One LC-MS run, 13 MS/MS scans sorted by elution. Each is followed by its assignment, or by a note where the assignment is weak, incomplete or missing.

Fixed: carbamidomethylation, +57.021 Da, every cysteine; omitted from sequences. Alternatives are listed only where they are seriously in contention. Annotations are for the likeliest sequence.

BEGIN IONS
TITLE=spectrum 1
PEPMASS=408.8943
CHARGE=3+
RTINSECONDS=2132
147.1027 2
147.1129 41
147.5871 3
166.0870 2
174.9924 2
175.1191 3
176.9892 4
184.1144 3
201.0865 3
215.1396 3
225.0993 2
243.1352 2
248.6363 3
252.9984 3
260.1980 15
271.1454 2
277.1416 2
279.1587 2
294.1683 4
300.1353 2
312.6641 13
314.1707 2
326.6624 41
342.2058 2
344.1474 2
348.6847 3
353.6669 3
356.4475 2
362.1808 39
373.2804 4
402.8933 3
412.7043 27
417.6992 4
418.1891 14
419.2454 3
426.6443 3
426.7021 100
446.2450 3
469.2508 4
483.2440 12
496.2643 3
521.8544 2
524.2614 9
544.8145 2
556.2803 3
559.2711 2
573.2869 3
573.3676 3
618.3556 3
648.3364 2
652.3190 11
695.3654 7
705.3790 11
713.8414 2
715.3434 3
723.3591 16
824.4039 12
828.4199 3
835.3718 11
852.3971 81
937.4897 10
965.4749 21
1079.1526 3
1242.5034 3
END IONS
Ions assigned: 147.1129 = y1 +K, 260.1980 = y2 +I, 373.2804 = y3 +I, 573.3676 = y5 +AE, 294.1683 = b2 +HR, 147.5871 = b2++, 524.2614 = b4 +TE, 652.3190 = b5 +Q, 326.6624 = b5++, 723.3591 = b6 +A, 362.1808 = b6++, 852.3971 = b7 +E, 426.7021 = b7++, 965.4749 = b8 +I, 483.2440 = b8++, 342.2058 = y6-H2O++, 277.1416 = b2-NH3, 353.6669 = b6-NH3++, 835.3718 = b7-NH3, 417.6992 = b7-H2O++, 418.1891 = b7-NH3++, 496.2643 = a4, 824.4039 = a7, 937.4897 = a8, 402.8933 = precursor-H2O+++, 201.0865 = int AE, 215.1396 = int EI-CO, 243.1352 = int EI, 314.1707 = int AEI
Candidate peptides:
1. HRTEQAEIIK 99%
Modified residues: none; Molecular formula: C52H89N17O17; Cleavages seen: 7 of 9; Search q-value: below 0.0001

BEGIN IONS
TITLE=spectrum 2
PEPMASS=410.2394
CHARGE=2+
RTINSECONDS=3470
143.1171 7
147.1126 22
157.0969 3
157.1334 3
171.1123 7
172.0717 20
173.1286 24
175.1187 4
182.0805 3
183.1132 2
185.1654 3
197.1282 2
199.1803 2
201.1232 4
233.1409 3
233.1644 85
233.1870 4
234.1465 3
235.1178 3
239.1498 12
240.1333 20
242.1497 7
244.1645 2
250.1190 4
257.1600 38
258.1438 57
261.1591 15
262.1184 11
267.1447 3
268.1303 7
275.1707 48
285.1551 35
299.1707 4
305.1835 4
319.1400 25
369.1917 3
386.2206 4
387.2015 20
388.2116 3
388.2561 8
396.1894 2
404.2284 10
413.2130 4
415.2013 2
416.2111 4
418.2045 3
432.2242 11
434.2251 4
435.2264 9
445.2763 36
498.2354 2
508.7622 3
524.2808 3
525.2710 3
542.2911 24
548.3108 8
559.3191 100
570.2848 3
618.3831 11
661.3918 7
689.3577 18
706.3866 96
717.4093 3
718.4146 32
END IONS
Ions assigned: 147.1126 = y1 +K, 275.1707 = y2 +Q, 388.2561 = y3 +I, 445.2763 = y4 +G, 559.3191 = y5 +N, 706.3866 = y6 +F, 261.1591 = b2 +IF, 432.2242 = b4 +NG, 257.1600 = y2-H2O, 258.1438 = y2-NH3, 542.2911 = y5-NH3, 689.3577 = y6-NH3, 415.2013 = b4-NH3, 233.1644 = a2, 404.2284 = a4, 143.1171 = int GI-CO, 171.1123 = int GI, 172.0717 = int NG, 242.1497 = int IQ, 262.1184 = int FN, 285.1551 = int NGI, 299.1707 = int GIQ, 319.1400 = int FNG, 413.2130 = int NGIQ
Candidate peptides:
1. IFNGIQK 99%
Modified residues: none; Molecular formula: C38H62N10O10; Cleavages seen: 6 of 6; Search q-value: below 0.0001

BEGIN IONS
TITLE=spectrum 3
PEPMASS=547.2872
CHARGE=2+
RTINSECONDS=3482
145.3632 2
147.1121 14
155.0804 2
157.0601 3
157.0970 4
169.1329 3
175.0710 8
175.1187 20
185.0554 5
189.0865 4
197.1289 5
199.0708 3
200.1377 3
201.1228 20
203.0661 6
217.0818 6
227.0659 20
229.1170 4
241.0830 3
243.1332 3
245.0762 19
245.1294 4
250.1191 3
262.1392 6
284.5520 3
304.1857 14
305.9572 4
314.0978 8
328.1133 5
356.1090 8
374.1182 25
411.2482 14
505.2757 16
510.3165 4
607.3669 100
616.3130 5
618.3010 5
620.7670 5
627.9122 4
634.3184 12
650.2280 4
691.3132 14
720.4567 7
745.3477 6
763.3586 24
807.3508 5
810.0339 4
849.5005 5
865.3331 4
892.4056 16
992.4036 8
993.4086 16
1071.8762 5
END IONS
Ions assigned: 175.1187 = y1 +R, 411.2482 = y3 +VH, 510.3165 = y4 +V, 607.3669 = y5 +P, 304.1857 = y5++, 720.4567 = y6 +L, 849.5005 = y7 +E, 245.0762 = b2 +ED, 374.1182 = b3 +E, 227.0659 = b2-H2O, 356.1090 = b3-H2O, 217.0818 = a2, 169.1329 = int PV-CO, 197.1289 = int PV, 243.1332 = int EL
Candidate peptides:
1. EDELPVVHR 99%
Modified residues: none; Molecular formula: C47H76N14O16; Cleavages seen: 6 of 8; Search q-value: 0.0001

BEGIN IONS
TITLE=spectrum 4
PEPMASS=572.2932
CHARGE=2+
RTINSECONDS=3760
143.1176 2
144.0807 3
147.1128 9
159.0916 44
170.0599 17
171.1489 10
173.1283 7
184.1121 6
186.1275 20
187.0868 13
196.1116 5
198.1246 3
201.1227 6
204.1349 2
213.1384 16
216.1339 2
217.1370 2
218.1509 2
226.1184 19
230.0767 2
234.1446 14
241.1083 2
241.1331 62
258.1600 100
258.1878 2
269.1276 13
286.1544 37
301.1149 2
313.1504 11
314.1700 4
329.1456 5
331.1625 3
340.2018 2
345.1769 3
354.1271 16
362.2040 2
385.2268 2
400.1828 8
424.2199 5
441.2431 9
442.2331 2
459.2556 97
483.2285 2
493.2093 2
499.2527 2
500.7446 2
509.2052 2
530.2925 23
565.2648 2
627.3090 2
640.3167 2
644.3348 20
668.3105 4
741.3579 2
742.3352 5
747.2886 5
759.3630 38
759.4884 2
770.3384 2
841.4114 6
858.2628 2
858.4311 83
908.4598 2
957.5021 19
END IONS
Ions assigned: 147.1128 = y1 +K, 234.1446 = y2 +S, 362.2040 = y3 +Q, 459.2556 = y4 +P, 530.2925 = y5 +A, 644.3348 = y6 +N, 759.3630 = y7 +D, 858.4311 = y8 +V, 957.5021 = y9 +V, 286.1544 = b2 +WV, 385.2268 = b3 +V, 216.1339 = y2-H2O, 345.1769 = y3-NH3, 441.2431 = y4-H2O, 442.2331 = y4-NH3, 627.3090 = y6-NH3, 741.3579 = y7-H2O, 742.3352 = y7-NH3, 841.4114 = y8-NH3, 258.1600 = a2, 198.1246 = int PQ-CO, 226.1184 = int PQ, 230.0767 = int DN, 301.1149 = int DNA, 313.1504 = int PQS, 314.1700 = int VVD, 329.1456 = int VDN, 400.1828 = int VDNA, 159.0916 = imm W
Candidate peptides:
1. WVVDNAPQSK 99%
Modified residues: none; Molecular formula: C51H78N14O16; Cleavages seen: 9 of 9; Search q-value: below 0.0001

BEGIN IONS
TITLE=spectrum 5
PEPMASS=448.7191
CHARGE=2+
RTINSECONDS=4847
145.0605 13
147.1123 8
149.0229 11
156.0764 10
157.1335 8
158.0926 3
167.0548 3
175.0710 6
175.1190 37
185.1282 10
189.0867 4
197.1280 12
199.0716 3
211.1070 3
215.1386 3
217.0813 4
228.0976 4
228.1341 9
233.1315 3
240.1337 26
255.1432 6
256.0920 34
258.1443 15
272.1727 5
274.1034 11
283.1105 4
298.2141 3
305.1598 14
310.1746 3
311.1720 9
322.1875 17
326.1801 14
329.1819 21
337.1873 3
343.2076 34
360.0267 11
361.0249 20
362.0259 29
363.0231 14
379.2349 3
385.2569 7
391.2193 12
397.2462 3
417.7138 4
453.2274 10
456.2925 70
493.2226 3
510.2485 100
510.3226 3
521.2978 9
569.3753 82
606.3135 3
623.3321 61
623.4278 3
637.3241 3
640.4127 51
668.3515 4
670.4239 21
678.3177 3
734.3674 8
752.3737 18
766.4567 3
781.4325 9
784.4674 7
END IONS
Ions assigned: 175.1190 = y1 +R, 322.1875 = y2 +F, 453.2274 = y3 +M, 510.2485 = y4 +G, 623.3321 = y5 +L, 752.3737 = y6 +E, 145.0605 = b2 +GS, 274.1034 = b3 +E, 158.0926 = y1-NH3, 305.1598 = y2-NH3, 493.2226 = y4-NH3, 734.3674 = y6-H2O, 256.0920 = b3-H2O
Candidate peptides:
1. GSELGMFR 99%
Modified residues: none; Molecular formula: C38H61N11O12S; Cleavages seen: 6 of 7; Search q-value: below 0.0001
Probably co-isolated: LNTLALPR [z=2] - 228.1341 = b2, 272.1727 = y2, 329.1819 = b3, 385.2569 = y3, 456.2925 = y4, 569.3753 = y5, 670.4239 = y6, 784.4674 = y7

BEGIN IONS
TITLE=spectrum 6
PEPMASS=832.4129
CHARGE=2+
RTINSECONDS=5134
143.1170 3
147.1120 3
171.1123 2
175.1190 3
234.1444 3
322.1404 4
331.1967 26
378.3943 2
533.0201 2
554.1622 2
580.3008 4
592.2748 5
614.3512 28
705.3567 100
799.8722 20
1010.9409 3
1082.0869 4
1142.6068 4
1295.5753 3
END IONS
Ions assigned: 147.1120 = y1 +K, 234.1444 = y2 +S, 331.1967 = y3 +P, 614.3512 = y6 +PSV, 1142.6068 = y11, 322.1404 = b3 +TGY
Candidate peptides:
1. TGYEAENVSVPSVPSK 90%
Modified residues: none; Molecular formula: C72H114N18O27; Cleavages seen: 6 of 15; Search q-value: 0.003

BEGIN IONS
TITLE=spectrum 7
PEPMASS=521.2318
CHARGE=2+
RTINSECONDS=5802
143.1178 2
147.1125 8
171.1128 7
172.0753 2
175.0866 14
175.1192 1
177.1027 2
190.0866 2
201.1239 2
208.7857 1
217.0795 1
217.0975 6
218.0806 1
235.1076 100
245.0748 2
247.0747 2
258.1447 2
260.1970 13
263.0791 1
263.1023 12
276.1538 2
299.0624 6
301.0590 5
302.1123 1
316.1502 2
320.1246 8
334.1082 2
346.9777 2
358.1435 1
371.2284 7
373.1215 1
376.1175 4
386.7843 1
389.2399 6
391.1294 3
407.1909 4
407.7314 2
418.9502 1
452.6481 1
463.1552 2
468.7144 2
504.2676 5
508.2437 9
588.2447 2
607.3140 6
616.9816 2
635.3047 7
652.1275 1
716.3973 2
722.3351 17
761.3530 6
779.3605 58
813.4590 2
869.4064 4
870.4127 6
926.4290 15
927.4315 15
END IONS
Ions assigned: 147.1125 = y1 +K, 260.1970 = y2 +L, 389.2399 = y3 +E, 504.2676 = y4 +D, 635.3047 = y5 +M, 722.3351 = y6 +S, 779.3605 = y7 +G, 926.4290 = y8 +F, 263.1023 = b2 +DF, 320.1246 = b3 +G, 371.2284 = y3-H2O, 761.3530 = y7-H2O, 302.1123 = b3-H2O, 235.1076 = a2, 245.0748 = int DE, 247.0747 = int MD, 334.1082 = int SMD, 376.1175 = int MDE, 391.1294 = int GSMD, 927.4315 = y8 13C
Candidate peptides:
1. DFGSMDELK 99%
Modified residues: none; Molecular formula: C44H68N10O17S; Cleavages seen: 8 of 8; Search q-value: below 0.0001

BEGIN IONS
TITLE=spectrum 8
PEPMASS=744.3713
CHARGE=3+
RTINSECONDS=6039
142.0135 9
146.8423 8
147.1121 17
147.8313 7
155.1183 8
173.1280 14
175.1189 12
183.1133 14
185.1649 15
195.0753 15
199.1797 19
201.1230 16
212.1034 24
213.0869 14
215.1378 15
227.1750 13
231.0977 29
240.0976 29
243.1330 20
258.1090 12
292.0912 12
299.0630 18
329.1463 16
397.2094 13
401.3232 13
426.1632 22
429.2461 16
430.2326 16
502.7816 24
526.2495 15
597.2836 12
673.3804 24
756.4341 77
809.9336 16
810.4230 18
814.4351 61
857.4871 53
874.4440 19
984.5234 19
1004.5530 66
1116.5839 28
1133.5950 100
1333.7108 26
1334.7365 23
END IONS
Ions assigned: 147.1121 = y1 +K, 430.2326 = y4 +PGE, 756.4341 = y7 +GLR, 857.4871 = y8 +T, 429.2461 = y8++, 1004.5530 = y9 +F, 502.7816 = y9++, 1133.5950 = y10 +E, 1333.7108 = y12 +SI, 809.9336 = y15++ +GDI, 212.1034 = b2 +NP, 1116.5839 = y10-NH3, 195.0753 = b2-NH3, 173.1280 = int IS-CO, 183.1133 = int IS-H2O, 201.1230 = int IS, 213.0869 = int PD, 215.1378 = int IE-CO, 243.1330 = int IE
Candidate peptides:
1. NPDTGQGDISIEFTGLRPGEK 90%
Modified residues: none; Molecular formula: C95H151N27O35; Cleavages seen: 9 of 20; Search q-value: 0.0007

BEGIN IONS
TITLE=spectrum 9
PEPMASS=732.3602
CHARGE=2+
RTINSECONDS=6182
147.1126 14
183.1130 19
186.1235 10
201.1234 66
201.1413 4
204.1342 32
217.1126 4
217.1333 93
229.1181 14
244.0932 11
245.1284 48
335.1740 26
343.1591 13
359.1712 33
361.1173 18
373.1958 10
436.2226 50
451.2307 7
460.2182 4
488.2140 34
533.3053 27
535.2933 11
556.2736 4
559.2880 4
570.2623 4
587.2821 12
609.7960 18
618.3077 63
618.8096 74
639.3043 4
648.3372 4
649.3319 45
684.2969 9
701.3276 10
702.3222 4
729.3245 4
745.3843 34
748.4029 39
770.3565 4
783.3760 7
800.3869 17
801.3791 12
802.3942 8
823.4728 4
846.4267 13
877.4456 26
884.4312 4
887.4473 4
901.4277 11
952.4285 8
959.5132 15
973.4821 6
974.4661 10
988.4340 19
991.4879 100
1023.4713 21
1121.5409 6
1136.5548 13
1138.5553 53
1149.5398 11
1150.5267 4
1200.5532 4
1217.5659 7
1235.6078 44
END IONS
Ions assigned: 147.1126 = y1 +K, 204.1342 = y2 +G, 335.1740 = y3 +M, 436.2226 = y4 +T, 535.2933 = y5 +V, 649.3319 = y6 +N, 748.4029 = y7 +V, 877.4456 = y8 +E, 991.4879 = y9 +N, 1138.5553 = y10 +F, 1235.6078 = y11 +P, 618.3077 = y11++, 229.1181 = b2 +EV, 587.2821 = b5 +PFN, 186.1235 = y2-H2O, 973.4821 = y9-H2O, 974.4661 = y9-NH3, 609.7960 = y11-NH3++, 201.1234 = a2, 559.2880 = a5, 217.1333 = int PF-CO, 244.0932 = int NE, 245.1284 = int PF, 343.1591 = int NEV, 359.1712 = int PFN, 488.2140 = int PFNE, 701.3276 = int PFNEVN, 618.8096 = y11++ 13C
Candidate peptides:
1. EVPFNEVNVTMGK 99%
Modified residues: none; Molecular formula: C64H102N16O21S; Cleavages seen: 11 of 12; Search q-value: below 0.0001

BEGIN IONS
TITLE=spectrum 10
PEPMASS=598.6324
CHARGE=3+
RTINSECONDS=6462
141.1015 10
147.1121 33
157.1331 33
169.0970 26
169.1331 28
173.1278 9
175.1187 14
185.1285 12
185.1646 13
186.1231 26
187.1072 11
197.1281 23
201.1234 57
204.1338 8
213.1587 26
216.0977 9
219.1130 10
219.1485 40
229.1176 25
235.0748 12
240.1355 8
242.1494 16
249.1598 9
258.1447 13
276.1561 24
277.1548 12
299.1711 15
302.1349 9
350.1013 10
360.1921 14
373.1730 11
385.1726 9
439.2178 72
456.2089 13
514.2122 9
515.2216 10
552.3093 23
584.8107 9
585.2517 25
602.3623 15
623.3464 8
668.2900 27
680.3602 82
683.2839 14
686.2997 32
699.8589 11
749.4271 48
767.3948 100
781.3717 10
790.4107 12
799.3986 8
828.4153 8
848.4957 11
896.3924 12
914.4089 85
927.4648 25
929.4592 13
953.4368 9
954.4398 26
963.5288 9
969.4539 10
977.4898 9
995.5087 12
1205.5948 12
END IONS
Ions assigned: 147.1121 = y1 +K, 276.1561 = y2 +E, 439.2178 = y3 +Y, 552.3093 = y4 +I, 623.3464 = y5 +A, 680.3602 = y6 +G, 767.3948 = y7 +S, 995.5087 = y9 +DL, 169.0970 = b2 +AP, 240.1355 = b3 +A, 456.2089 = b5 +SE, 585.2517 = b6 +E, 686.2997 = b7 +T, 914.4089 = b9 +LD, 258.1447 = y2-H2O, 977.4898 = y9-H2O, 668.2900 = b7-H2O, 781.3717 = b8-H2O, 896.3924 = b9-H2O, 141.1015 = a2, 157.1331 = int AI-CO, 173.1278 = int LS-CO, 185.1285 = int AI, 201.1234 = int LS, 216.0977 = int SGA, 229.1176 = int LD, 242.1494 = int GAI, 249.1598 = int IY-CO, 277.1548 = int IY, 373.1730 = int DLSG, 385.1726 = int PASE, 514.2122 = int PASEE
Candidate peptides:
1. APASEETLDLSGAIYEK 99%
Modified residues: none; Molecular formula: C78H124N18O30; Cleavages seen: 14 of 16; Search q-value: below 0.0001

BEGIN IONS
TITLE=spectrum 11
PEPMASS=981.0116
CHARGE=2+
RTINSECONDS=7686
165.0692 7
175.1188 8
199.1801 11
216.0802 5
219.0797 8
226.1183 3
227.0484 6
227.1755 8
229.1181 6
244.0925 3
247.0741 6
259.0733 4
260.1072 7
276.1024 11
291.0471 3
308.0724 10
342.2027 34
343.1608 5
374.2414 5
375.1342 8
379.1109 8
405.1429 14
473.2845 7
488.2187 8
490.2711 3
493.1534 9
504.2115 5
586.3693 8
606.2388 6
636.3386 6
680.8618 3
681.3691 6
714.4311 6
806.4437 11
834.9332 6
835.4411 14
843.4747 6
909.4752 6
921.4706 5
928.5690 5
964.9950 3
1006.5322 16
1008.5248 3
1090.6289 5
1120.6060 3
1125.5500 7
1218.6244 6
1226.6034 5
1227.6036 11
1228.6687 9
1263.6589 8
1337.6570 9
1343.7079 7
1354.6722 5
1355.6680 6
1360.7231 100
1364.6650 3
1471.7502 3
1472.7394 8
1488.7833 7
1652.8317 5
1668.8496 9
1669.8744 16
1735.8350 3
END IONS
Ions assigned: 175.1188 = y1 +R, 473.2845 = y4 +GIQ, 586.3693 = y5 +L, 714.4311 = y6 +Q, 843.4747 = y7 +E, 1006.5322 = y8 +Y, 1263.6589 = y11 +GSI, 1360.7231 = y12 +P, 680.8618 = y12++, 1488.7833 = y13 +Q, 227.1755 = b2 +IL, 342.2027 = b3 +D, 1343.7079 = y12-NH3, 1471.7502 = y13-NH3, 199.1801 = a2, 219.0797 = int DM-CO, 226.1183 = int QP, 229.1181 = int LD, 247.0741 = int DM, 260.1072 = int MQ, 375.1342 = int DMQ, 488.2187 = int LDMQ
Candidate peptides:
1. ILDMQPGSIYEQLGIQR 65%
2. LLDMQPGSIYEQLGLQR 25%
3. ILDMQPGSIYEQLGLQR 5%
Mass alone cannot separate the I and L versions.
Probably co-isolated: CM[Oxidation]ANIQTGFDGIFDNLK [z=2] - 308.0724 = b2, 374.2414 = y3, 379.1109 = b3, 493.1534 = b4, 606.2388 = b5, 636.3386 = y5, 806.4437 = y7, 921.4706 = y8, 1226.6034 = y11, 1354.6722 = y12, 1652.8317 = y15

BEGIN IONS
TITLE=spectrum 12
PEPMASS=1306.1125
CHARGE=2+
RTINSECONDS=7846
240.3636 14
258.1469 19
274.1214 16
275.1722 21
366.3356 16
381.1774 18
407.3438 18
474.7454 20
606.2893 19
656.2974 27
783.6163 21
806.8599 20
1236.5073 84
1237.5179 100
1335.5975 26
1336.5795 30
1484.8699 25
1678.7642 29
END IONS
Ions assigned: 275.1722 = y2 +QK, 656.2974 = y5 +HED, 1236.5073 = y10, 1335.5975 = y11 +V, 258.1469 = y2-NH3, 1237.5179 = y10 13C
Candidate peptides:
1. SVFGSLENTVELVYENSSHEDQK 60%

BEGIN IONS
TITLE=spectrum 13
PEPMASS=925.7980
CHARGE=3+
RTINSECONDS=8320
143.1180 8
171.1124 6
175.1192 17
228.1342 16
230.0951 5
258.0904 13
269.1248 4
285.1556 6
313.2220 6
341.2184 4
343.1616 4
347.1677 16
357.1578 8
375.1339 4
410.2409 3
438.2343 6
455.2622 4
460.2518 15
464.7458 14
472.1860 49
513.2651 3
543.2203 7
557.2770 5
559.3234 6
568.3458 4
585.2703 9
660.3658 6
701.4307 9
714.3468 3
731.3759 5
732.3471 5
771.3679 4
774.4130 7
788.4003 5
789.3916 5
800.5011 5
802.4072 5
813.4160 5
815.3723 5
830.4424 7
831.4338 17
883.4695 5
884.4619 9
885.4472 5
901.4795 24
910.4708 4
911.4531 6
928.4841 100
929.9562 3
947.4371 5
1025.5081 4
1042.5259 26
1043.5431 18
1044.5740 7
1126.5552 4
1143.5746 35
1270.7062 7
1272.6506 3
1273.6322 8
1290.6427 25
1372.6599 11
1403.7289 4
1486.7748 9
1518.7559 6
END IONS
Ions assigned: 175.1192 = y1 +R, 347.1677 = y3 +GD, 460.2518 = y4 +I, 559.3234 = y5 +V, 660.3658 = y6 +T, 774.4130 = y7 +N, 831.4338 = y8 +G, 928.4841 = y9 +P, 464.7458 = y9++, 1042.5259 = y10 +N, 1143.5746 = y11 +T, 1290.6427 = y12 +F, 1403.7289 = y13 +I, 1518.7559 = y14 +D, 171.1124 = b2 +AV, 228.1342 = b3 +G, 341.2184 = b4 +I, 455.2622 = b5 +N, 568.3458 = b6 +L, 830.4424 = b8 +DF, 901.4795 = b9 +A, 1372.6599 = b13, 910.4708 = y9-H2O, 911.4531 = y9-NH3, 1025.5081 = y10-NH3, 1126.5552 = y11-NH3, 438.2343 = b5-NH3, 813.4160 = b8-NH3, 883.4695 = b9-H2O, 143.1180 = a2, 313.2220 = a4, 230.0951 = int PC-CO, 258.0904 = int PC, 269.1248 = int NPG, 285.1556 = int GIN, 343.1616 = int NLD, 357.1578 = int PCV, 375.1339 = int CVD, 472.1860 = int PCVD, 585.2703 = int PCVDI
Candidate peptides:
1. AVGINLDFAPCVDIFTNPGNTVIGDR 99%
Modified residues: only the fixed ones; Molecular formula: C122H191N33O39S; Cleavages seen: 20 of 25; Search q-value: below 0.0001

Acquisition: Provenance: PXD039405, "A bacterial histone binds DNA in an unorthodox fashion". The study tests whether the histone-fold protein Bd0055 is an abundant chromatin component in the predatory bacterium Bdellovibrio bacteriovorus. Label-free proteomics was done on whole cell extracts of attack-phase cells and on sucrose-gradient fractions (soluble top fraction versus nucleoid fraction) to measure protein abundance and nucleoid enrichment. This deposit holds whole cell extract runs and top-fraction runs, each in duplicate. Whole cell extracts or sucrose-gradient fractions digested with LysC/trypsin (iST PreOmics kit); nano-LC C18 with DMSO/formic acid gradients; data-dependent positive mode on Q Exactive (HCD) or LTQ Orbitrap Velos (CID); MaxQuant label-free quantification. Proteins were subjected to digestion with trypsin. Method used for fragmentation: HCD.